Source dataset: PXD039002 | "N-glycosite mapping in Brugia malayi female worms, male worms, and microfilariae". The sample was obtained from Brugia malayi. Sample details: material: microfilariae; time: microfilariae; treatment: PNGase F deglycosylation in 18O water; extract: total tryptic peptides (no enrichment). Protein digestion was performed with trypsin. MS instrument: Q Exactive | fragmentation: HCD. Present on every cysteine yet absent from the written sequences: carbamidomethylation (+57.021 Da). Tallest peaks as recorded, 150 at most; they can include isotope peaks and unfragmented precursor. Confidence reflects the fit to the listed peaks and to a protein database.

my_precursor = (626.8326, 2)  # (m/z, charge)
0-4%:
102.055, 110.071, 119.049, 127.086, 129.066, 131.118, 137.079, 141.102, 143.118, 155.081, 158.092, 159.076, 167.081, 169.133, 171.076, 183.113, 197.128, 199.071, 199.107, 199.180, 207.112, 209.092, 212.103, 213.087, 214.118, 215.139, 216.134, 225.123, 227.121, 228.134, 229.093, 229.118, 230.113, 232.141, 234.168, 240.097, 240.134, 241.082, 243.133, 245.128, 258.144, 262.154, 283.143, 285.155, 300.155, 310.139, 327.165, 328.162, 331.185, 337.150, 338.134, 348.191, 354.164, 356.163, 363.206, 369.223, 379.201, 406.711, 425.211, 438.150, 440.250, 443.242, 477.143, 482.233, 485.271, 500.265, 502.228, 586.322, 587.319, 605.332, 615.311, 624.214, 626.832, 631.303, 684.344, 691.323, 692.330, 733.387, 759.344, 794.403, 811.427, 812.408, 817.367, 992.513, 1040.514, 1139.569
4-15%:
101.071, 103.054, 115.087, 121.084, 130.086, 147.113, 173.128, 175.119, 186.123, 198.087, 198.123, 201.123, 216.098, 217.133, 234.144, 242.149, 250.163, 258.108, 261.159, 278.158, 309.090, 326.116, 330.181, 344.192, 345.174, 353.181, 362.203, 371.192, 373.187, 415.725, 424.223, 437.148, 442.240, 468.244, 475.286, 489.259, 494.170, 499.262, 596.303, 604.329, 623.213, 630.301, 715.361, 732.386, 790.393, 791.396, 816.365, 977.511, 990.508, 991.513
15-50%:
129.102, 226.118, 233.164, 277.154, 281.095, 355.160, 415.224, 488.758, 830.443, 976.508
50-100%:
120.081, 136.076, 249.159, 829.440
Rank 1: LYFPQELQSK
Reliability: 99%
Molecular formula: C59H89N13O17
Theoretical neutral mass: 1251.6499 Da
Mass error: +0.6 ppm
Matched intensity: 70%
Bonds covered: 9 of 9
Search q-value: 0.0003
Observed mass: 1251.651 Da
Interpreted peaks: imm(Q) at 101.071 | imm(E) at 102.055 | imm(F) at 120.081 | imm(F) M+1 at 121.084 | y1-H2O+ at 129.102 | y1-NH3+ at 130.086 | imm(Y) at 136.076 | imm(Y) M+1 at 137.079 | y1+ at 147.113 | int(QS-H2O) at 198.087 | int(PQ-CO) at 198.123 | int(EL-CO) at 215.139 | int(QS) at 216.098 | y2-H2O+ at 216.134 | int(FP-CO) at 217.133 | int(EL-H2O) at 225.123 | int(PQ) at 226.118 | int(PQ) M+1 at 227.121 | int(QE-CO) at 230.113 | y2+ at 234.144 | int(QE-H2O) at 240.097 | int(LQ) at 242.149 | int(EL) at 243.133 | int(FP) at 245.128 | a2+ at 249.159 | a2+ M+1 at 250.163 | int(QE) at 258.108 | b2+ at 277.154 | b2+ M+1 at 278.158 | int(PQE-H2O) at 337.150 | y3-H2O+ at 344.192 | y3-NH3+ at 345.174 | int(QEL-H2O) at 353.181 | int(PQE) at 355.160 | int(PQE) M+1 at 356.163 | y3+ at 362.203 | y3+ M+1 at 363.206 | int(QEL) at 371.192 | int(FPQ) at 373.187 | y7-NH3++ at 406.711 | y7++ at 415.224 | y7++ M+1 at 415.725 | b3+ at 424.223 | int(PQEL) at 468.244 | y4+ at 475.286 | y8++ at 488.758 | y8++ M+1 at 489.259 | int(FPQE) at 502.228 | y5-H2O+ at 586.322 | int(PQELQ) at 596.303 | y5+ at 604.329 | y5+ M+1 at 605.332 | p++ at 626.832 | y6-NH3+ at 715.361 | y6+ at 732.386 | y6+ M+1 at 733.387 | y7-H2O+ at 811.427 | y7-NH3+ at 812.408 | y7+ at 829.440 | y7+ M+1 at 830.443 | y8+ at 976.508 | y8+ M+1 at 977.511 | y9+ at 1139.569